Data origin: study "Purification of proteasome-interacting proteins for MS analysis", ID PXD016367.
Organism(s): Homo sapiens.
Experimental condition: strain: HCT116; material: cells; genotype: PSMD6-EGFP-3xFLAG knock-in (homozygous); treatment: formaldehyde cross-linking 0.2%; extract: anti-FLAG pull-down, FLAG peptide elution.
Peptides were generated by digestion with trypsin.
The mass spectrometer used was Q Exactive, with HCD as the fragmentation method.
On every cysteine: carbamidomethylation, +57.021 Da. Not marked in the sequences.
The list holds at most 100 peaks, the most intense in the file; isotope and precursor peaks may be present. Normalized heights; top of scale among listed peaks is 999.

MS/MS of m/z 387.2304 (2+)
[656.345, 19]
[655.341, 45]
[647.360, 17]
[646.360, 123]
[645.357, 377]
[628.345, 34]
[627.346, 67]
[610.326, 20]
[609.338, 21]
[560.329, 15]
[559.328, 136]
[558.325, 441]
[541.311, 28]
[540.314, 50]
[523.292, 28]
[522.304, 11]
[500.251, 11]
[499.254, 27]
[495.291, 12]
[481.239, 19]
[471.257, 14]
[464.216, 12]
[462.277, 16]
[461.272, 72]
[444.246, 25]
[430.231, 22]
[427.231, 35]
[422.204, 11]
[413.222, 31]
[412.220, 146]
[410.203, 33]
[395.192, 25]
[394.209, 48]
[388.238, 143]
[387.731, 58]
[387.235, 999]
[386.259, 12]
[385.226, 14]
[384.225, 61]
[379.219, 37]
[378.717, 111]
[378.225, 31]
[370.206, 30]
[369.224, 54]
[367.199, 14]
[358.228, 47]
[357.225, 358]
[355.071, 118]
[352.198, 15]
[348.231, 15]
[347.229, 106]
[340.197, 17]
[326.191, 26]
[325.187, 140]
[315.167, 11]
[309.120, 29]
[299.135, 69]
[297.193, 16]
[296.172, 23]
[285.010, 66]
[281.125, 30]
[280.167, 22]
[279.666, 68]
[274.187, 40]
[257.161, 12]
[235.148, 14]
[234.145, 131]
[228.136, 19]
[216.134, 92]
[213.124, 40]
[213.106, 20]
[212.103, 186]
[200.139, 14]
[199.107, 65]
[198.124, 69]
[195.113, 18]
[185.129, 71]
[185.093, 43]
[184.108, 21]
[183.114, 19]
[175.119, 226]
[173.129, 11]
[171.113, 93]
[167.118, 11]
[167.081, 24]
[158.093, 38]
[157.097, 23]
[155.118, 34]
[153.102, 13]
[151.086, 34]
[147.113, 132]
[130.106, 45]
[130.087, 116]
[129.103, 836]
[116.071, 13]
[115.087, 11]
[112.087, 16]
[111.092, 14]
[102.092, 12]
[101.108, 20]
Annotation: [(147.113, "y1 +K"), (234.145, "y2 +S"), (347.229, "y3 +L"), (461.272, "y4 +N"), (558.325, "y5 +P"), (279.666, "y5++"), (645.357, "y6 +S"), (216.134, "b2 +KS"), (427.231, "b4 +PN"), (540.314, "b5 +L"), (627.346, "b6 +S"), (129.103, "y1-H2O"), (130.087, "y1-NH3"), (444.246, "y4-NH3"), (198.124, "b2-H2O"), (199.107, "b2-NH3"), (410.203, "b4-NH3"), (522.304, "b5-H2O"), (523.292, "b5-NH3"), (609.338, "b6-H2O"), (610.326, "b6-NH3"), (101.108, "a1"), (378.225, "precursor-H2O++"), (378.717, "precursor-NH3++"), (281.125, "int(SPN-H2O)"), (299.135, "int(SPN)"), (315.167, "int(NLS)"), (325.187, "int(PNL)"), (412.220, "int(SPNL)"), (130.106, "y1-H2O iso1"), (235.148, "y2 iso1"), (280.167, "y5++ iso1"), (326.191, "int(PNL) iso1"), (348.231, "y3 iso1"), (379.219, "precursor-NH3++ iso1"), (413.222, "int(SPNL) iso1"), (462.277, "y4 iso1"), (559.328, "y5 iso1"), (560.329, "y5 iso2"), (628.345, "b6 iso1"), (646.360, "y6 iso1"), (647.360, "y6 iso2")]
Candidate peptides:
1. KSPNLSK [0.99]
PTMs: none
Intensity explained: 53%
Cleavages seen: 6 of 6
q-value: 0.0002
Observed mass: 772.446 Da